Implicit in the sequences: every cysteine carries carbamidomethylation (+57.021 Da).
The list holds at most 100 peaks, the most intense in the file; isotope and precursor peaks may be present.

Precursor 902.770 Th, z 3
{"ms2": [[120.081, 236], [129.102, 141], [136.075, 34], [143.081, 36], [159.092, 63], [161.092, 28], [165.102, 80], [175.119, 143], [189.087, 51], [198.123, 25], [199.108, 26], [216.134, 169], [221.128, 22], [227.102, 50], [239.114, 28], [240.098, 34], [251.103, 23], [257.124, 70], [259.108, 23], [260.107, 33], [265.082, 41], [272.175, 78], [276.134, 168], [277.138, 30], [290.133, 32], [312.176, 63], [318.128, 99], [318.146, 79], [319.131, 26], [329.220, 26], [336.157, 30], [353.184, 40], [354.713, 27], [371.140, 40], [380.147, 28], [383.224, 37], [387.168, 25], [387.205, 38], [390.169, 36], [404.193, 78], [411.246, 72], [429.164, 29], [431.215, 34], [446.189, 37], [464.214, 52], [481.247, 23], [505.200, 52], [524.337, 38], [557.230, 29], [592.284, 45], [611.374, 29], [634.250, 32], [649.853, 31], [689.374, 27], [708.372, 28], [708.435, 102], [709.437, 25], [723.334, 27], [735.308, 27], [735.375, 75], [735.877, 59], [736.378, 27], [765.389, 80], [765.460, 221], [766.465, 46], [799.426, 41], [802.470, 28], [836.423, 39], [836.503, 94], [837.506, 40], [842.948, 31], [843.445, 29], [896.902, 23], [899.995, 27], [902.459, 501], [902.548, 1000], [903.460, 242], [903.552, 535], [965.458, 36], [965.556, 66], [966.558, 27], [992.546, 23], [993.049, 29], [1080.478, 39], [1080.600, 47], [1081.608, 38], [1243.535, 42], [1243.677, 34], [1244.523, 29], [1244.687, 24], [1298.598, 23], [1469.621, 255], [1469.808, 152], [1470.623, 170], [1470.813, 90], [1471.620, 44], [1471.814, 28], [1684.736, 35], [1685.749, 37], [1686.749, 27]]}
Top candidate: STFQQMWISKPEYDEAGPSIVHR (99%)
Modifications: none; Chemical formula: C121H180N32O37S; Monoisotopic mass: 2705.2908 Da; Bond coverage: 11 of 22; From protein: Actin, gamma-enteric smooth muscle (ACTG2, P63267); Organism: Homo sapiens; Neutral mass: 2705.288 Da; Stretches of unproven order: S1-T2, M6-A16
Fragment ions:
ion	m/z
F immonium	120.08
y1	175.12
b3-H2O	318.15
internal FQQ	404.19
y3	411.25
W immonium	159.09
y2	312.18
b4	464.21
b2	189.09
b5	592.28
internal WIS	387.21
y4	524.34
y7++	383.22
internal QMW	446.19
internal PEY	390.17
internal MWI	431.22
Y immonium	136.08
b3	336.16
y5	611.37
a2	161.09
b12-H2O++	723.33
y6++	354.71
internal ISK	329.22

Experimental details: Origin (species): Homo sapiens. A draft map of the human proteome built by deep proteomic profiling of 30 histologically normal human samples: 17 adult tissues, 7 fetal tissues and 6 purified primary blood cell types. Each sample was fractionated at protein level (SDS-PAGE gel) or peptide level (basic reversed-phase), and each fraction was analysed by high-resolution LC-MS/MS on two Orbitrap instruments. Conditions of this sample: clinical group: histologically normal; time: adult; material: colon; extract: SDS-PAGE gel protein fractionation; method: gel fractionation, LTQ Orbitrap Elite; fraction: 17. Precursor fragmentation: HCD.